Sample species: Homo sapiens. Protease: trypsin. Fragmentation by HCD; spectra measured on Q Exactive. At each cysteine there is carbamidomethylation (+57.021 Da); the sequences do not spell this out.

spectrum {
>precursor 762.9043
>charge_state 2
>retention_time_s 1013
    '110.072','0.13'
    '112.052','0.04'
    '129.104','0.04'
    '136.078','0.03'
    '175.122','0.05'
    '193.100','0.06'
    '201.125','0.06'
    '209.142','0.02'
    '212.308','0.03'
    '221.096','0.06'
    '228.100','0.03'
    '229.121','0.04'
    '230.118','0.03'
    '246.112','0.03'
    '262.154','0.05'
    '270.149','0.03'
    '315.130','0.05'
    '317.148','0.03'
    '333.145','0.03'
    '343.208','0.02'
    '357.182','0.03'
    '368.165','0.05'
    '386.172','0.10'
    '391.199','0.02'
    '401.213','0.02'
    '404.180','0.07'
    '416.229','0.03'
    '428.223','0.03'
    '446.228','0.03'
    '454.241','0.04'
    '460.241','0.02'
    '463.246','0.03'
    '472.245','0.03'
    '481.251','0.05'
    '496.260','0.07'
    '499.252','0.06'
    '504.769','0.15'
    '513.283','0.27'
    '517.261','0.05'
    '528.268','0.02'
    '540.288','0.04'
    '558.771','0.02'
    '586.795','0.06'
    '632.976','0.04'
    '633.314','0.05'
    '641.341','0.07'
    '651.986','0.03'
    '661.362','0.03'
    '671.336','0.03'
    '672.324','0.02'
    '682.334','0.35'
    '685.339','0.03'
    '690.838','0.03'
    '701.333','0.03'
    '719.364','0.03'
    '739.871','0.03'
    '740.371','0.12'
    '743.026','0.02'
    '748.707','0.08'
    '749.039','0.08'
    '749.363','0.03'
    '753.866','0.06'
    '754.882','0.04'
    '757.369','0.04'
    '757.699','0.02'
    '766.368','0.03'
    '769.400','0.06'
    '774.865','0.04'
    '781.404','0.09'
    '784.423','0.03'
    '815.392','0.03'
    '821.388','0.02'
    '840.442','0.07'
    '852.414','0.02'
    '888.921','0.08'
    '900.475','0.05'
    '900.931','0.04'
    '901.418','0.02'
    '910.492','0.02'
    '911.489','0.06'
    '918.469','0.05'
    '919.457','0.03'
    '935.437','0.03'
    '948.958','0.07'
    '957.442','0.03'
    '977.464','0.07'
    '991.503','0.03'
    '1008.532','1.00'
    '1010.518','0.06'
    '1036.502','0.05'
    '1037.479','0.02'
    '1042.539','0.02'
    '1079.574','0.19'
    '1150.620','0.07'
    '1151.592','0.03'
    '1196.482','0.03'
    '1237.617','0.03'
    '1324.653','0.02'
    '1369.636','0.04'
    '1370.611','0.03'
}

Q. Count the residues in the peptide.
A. It has 16 residues.

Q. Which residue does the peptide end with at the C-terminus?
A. Arginine, R.

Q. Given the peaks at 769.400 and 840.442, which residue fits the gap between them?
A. Between the peaks lies a gap of 71.042, matching alanine (A), for which the residue mass is 71.037.

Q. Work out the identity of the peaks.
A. 175.122 (y1 +R), 262.154 (y2 +S), 416.229 (y4 +PG), 513.283 (y5 +P), 641.341 (y6 +Q), 769.400 (y7 +Q), 840.442 (y8 +A), 911.489 (y9 +A), 1008.532 (y10 +P), 504.769 (y10++), 1079.574 (y11 +A), 540.288 (y11++), 1150.620 (y12 +A), 1324.653 (y14 +SS), 201.125 (b2 +LS), 446.228 (b5 +SSA), 517.261 (b6 +A), 496.260 (y5-NH3), 991.503 (y10-NH3), 270.149 (b3-H2O), 357.182 (b4-H2O), 428.223 (b5-H2O), 499.252 (b6-H2O), 228.100 (internal SSA-H2O), 246.112 (internal SSA), 317.148 (internal SSAA), 333.145 (internal SSSA)

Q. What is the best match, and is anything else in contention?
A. LSSSAAPAAQQPPGSR
Chance of being right: 99%

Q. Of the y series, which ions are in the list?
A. y1, y2, y4, y5, y6, y7, y8, y9, y10, y11, y12 and y14.

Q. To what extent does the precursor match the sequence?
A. Against the calculated m/z of 762.8919, the error is +16.3 ppm.

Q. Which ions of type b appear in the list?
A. b2, b5 and b6.

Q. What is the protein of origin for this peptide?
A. Two pore channel protein 1 (TPCN1, Q9ULQ1), residues 794 to 809.